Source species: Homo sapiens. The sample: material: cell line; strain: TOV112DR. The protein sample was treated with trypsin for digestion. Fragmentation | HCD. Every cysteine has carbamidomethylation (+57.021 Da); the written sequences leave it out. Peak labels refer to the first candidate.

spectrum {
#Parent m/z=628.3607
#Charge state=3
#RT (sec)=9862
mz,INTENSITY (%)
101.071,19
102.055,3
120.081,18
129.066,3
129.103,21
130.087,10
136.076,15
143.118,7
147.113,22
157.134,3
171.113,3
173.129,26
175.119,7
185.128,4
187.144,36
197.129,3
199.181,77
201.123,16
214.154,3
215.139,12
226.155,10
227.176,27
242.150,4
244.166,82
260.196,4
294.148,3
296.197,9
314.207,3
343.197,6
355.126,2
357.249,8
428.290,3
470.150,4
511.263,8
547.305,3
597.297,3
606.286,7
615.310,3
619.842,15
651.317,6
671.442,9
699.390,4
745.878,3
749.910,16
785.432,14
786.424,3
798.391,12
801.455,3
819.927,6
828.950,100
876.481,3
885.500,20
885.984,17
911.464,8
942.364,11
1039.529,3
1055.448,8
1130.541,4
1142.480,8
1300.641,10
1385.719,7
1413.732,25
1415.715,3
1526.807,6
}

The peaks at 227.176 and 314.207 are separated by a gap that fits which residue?
The two peaks differ by 87.031; this matches serine (S), residue mass 87.032.

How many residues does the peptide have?
Its length is 18 residues.

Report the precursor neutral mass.
1882.060 Da; that is (m/z − 1.00728) times 3.

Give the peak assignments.
- y1 +K, 147.11
- y2 +P, 244.17
- y3 +L, 357.25
- y4 +A, 428.29
- y13^2+, 699.39
- y14^2+ +T, 749.91
- y15^2+ +A, 785.43
- y16^2+ +S, 828.95
- y17^2+ +L, 885.50
- b2 +IL, 227.18
- b3 +S, 314.21
- b15, 1526.81
- y1-18, 129.10
- y1-17, 130.09
- y2-18, 226.16
- y17-18^2+, 876.48
- b3-18, 296.20
- a2, 199.18
- internal AV-28, 143.12
- internal AL-28, 157.13
- internal AV, 171.11
- internal LS-28, 173.13
- internal AL, 185.13
- internal LS, 201.12
- internal AVA, 242.15

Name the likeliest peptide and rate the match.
{"ILSATNDLDRVSAVALPK": "very strong, 99%"}

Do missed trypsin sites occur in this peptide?
1; cleavage was missed after R10.

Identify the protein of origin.
Mediator of RNA polymerase II transcription subunit 16 (MED16, Q9Y2X0), residues 341 to 358.

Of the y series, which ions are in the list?
y1, y2, y3, y4, y13, y14, y15, y16 and y17.

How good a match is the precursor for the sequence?
A theoretical m/z of 628.3581 puts the error at +4.2 ppm.